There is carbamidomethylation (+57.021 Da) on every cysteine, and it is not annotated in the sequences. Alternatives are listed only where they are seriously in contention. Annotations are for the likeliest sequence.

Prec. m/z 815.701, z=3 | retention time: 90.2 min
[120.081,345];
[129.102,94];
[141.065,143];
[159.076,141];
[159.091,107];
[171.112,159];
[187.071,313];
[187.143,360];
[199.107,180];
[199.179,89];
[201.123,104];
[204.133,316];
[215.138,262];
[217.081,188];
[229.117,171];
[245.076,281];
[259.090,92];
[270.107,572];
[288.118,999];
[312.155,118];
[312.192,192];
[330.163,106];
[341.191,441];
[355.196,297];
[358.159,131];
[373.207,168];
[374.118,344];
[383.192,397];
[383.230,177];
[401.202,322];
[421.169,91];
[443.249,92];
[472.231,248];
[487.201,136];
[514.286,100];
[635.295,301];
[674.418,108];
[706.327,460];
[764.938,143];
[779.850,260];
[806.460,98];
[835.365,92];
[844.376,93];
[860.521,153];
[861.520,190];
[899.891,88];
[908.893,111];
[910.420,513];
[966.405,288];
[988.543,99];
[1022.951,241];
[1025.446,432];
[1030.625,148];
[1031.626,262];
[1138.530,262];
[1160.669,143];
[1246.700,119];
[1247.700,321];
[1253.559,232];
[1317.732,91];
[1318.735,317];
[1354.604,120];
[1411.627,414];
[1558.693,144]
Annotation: 288.12 (b3); 270.11 (b3-H2O); 910.42 (y8); 706.33 (y6); 341.19 (y3); 1025.45 (y9); 1411.63 (y13); 383.19 (b4-H2O); 187.14 (int TL-CO); 120.08 (F immonium); 374.12 (int DEE); 401.20 (b4); 204.13 (y2); 187.07 (b2); 635.30 (y5); 966.41 (y17^2); 245.08 (int DE); 1138.53 (y10); 215.14 (int TL); 779.85 (y14^2); 472.23 (y4); 1022.95 (y18^2); 1253.56 (y11); 217.08 (int DT); 229.12 (int LD); 373.21 (a4); 1558.69 (y14); 159.08 (a2); 487.20 (int LDEE); 358.16 (int LDE); 1354.60 (y12); 312.16 (int DTL-H2O); 908.89 (y16^2); 330.16 (int DTL); 201.12 (int LD-CO); 514.29 (b5); 129.10 (y1-H2O); 844.38 (y15^2); 835.37 (y15-H2O^2); 259.09 (int EE); 443.25 (int DTLL); 421.17 (int FGTD); 899.89 (y16-H2O^2)
Best match: ADTLLDEEFGTDLDGFAYMHGK [very strong]
Modifications: none; Monoisotopic mass: 2444.0842 Da; Share of listed intensity explained: 76%; Cleavages seen: 18 of 21; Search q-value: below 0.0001
Looks chimeric with: TPIASEGLSVVSTVLR, 2+, precursor 814.96. Ions: 199.11 (b2); 312.19 (b3); 383.23 (b4); 674.42 (y6); 860.52 (y8); 1030.63 (y10); 1246.70 (y12); 1317.73 (y13)

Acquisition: The sample was prepared from Marchantia polymorpha. Thalli with rhizoids ground, urea/DTT extraction, chloroform-methanol precipitation, trypsin digest; pooled library SCX StageTip fractionation; EASY-nLC 1200 C18 nanoLC, Q Exactive Plus, data-dependent Top15 HCD. The sample: run type: fraction series; material: thallus with rhizoids; pooled conditions: Tak-1, Tak-2, Mpfer-1, Mpmri-1; extract: strong cation exchange fractionation; fraction: SCX fraction 8. Protein digestion was performed with trypsin. The measurements used Q Exactive Plus as the mass spectrometer and HCD for fragmentation.